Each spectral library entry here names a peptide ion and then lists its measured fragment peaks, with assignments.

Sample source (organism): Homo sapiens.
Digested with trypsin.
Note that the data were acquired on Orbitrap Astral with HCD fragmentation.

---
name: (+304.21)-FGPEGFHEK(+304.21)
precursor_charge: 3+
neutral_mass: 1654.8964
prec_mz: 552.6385
ms2:
  110.071: 999  # H immonium
  120.080: 347  # F immonium
  175.118: 24
  227.103: 46  # int PE
  230.169: 187
  233.179: 71
  239.112: 41  # int HE-CO
  249.100: 35  # int HE-H2O
  257.141: 26  # int FH-CO
  267.108: 93  # int HE
  271.176: 38
  272.173: 35
  282.181: 29
  284.123: 45  # int GPE
  285.136: 39  # int FH
  298.162: 23
  303.681: 32
  305.214: 195  # cleaved tag
  318.207: 25
  325.130: 28
  342.157: 42  # int GFH
  359.213: 406  # y3++
  368.202: 38
  376.253: 27
  388.287: 60
  412.752: 25
  420.242: 67
  424.287: 54  # a1+
  426.248: 33
  451.275: 30
  451.319: 650  # y1+
  452.281: 354  # b1+
  453.324: 103
  460.216: 33
  461.256: 48  # y5++
  466.524: 23
  509.304: 401  # b2+
  522.295: 26
  523.315: 30
  523.617: 27
  533.324: 32
  538.350: 25
  538.776: 58  # b7++
  544.260: 25
  546.634: 56  # parent-H2O+++
  555.291: 31
  556.283: 23
  557.320: 33
  560.291: 38
  562.303: 46
  562.350: 99  # y2-H2O+
  568.249: 26  # int PEGFH
  574.308: 42  # y7++
  580.361: 559  # y2+
  602.814: 83  # y8++
  603.297: 98  # b8++
  612.301: 29
  632.348: 47
  640.367: 38
  643.788: 32
  685.369: 28
  695.853: 39
  704.862: 31
  706.333: 45
  707.416: 72
  709.291: 23
  716.413: 31
  717.418: 202  # y3+
  733.910: 29
  733.942: 34
  735.400: 142  # b4+
  737.347: 28
  738.386: 25
  739.373: 58
  739.888: 67
  740.905: 50
  747.883: 84
  748.421: 33
  748.933: 29
  750.901: 120
  754.320: 31
  760.352: 30
  778.615: 47
  792.422: 348  # b5+
  864.492: 28  # y4+
  887.425: 29
  910.498: 24
  911.495: 221  # a6+
  921.440: 32
  921.512: 64  # y5+
  938.484: 32
  939.488: 244  # b6+
  1048.551: 34  # a7+
  1050.472: 23
  1076.547: 27  # b7+
  1204.640: 58  # y8+
  1317.624: 32
  1333.637: 37
  1341.636: 94
  1345.655: 38
Confidence: 99%

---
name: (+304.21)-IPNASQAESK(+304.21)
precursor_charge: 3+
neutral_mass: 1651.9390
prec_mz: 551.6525
ms2:
  110.071: 40
  136.074: 27
  141.066: 32  # int AS-H2O
  153.065: 21
  155.081: 46
  159.076: 22  # int AS
  171.077: 18
  172.107: 29  # int QA-CO
  173.092: 33  # int AE-CO
  183.076: 33  # int AE-H2O
  198.087: 38  # int SQ-H2O
  199.072: 45
  200.104: 19  # int QA
  201.086: 61  # int AE
  212.102: 177  # int PN
  216.097: 79  # int SQ
  227.102: 19
  230.171: 45
  233.179: 37
  238.119: 38
  252.098: 25
  258.179: 104
  269.682: 38  # y2++
  270.107: 18
  283.139: 46  # int PNA
  287.133: 38  # int ASQ
  299.135: 19
  305.213: 87  # cleaved tag
  306.177: 22
  311.134: 23  # int QAE-H2O
  315.200: 172
  316.190: 29
  323.225: 17
  325.154: 32
  329.146: 20  # int QAE
  335.134: 80
  350.718: 158
  352.160: 40
  360.703: 17
  362.721: 45
  376.718: 55
  385.230: 125
  386.745: 24
  388.286: 54
  390.304: 187  # a1+
  393.742: 44
  394.233: 30
  404.281: 50
  417.297: 35
  418.297: 999  # b1+
  424.742: 73  # y5-H2O++
  433.271: 57
  435.262: 17
  435.761: 33
  440.744: 32
  449.261: 41
  451.319: 271  # y1+
  458.246: 36
  462.764: 18
  476.264: 17
  493.783: 74
  498.228: 20  # int PNASQ
  503.351: 28
  519.799: 94
  532.343: 23
  536.976: 29
  537.351: 35
  538.352: 583  # y2+
  542.298: 21
  545.646: 88  # parent-H2O+++
  546.316: 18
  558.307: 22
  569.266: 19  # int PNASQA
  600.687: 24
  605.887: 24
  623.263: 23
  628.390: 18
  628.651: 19
  629.394: 602  # b3+
  637.313: 38
  649.385: 48  # y3-H2O+
  650.617: 18
  667.393: 241  # y3+
  672.439: 24  # a4+
  677.385: 17
  682.420: 24  # b4-H2O+
  683.927: 50
  700.432: 217  # b4+
  702.411: 37
  720.417: 48  # y4-H2O+
  738.431: 254  # y4+
  769.452: 82  # b5-H2O+
  787.460: 75  # b5+
  808.468: 19
  849.459: 28  # y5-NH3+
  866.490: 18  # y5+
  877.459: 26
  882.474: 19
  909.515: 21
  962.783: 19
Confidence: 99%